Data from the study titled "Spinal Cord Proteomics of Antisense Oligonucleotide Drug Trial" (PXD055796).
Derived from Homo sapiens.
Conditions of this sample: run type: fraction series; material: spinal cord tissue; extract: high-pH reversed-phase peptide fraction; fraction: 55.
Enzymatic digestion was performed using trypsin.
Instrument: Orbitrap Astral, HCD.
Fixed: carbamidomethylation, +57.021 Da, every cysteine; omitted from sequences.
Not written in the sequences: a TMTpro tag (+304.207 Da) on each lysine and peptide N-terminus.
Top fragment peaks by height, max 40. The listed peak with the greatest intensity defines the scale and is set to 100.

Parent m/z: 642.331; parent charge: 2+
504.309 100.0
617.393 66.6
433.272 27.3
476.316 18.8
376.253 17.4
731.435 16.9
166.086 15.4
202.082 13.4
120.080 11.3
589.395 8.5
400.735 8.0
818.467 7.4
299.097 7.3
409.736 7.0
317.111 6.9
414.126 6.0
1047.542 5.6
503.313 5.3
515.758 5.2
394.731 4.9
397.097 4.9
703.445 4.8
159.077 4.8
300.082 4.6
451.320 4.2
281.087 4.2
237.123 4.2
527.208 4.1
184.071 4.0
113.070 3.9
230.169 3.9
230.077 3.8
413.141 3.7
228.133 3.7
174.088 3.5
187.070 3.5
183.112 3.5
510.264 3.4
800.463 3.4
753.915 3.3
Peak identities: b3 504.31; b4 617.39; b2 433.27; a3 476.32; b1 376.25; b5 731.44; y1 166.09; NS internal 202.08; Imm-F 120.08; a4 589.40; b6 818.47; SND-H2O internal 299.10; SND internal 317.11; b8 1047.54; a5 703.45; DA-CO internal 159.08; y2 237.12; NS-H2O internal 184.07; ND internal 230.08; LN internal 228.13; NS-CO internal 174.09; DA internal 187.07; b6-H2O 800.46
Match: AGALNSNDAF (confidence 99%)
Modified residues: only the fixed ones; Chemical formula: C49[13C]7H87N13[15N]2O19; Explained intensity: 82%; Backbone bonds with an ion: 8 of 9; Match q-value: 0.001; Order taken from the database: N7-D8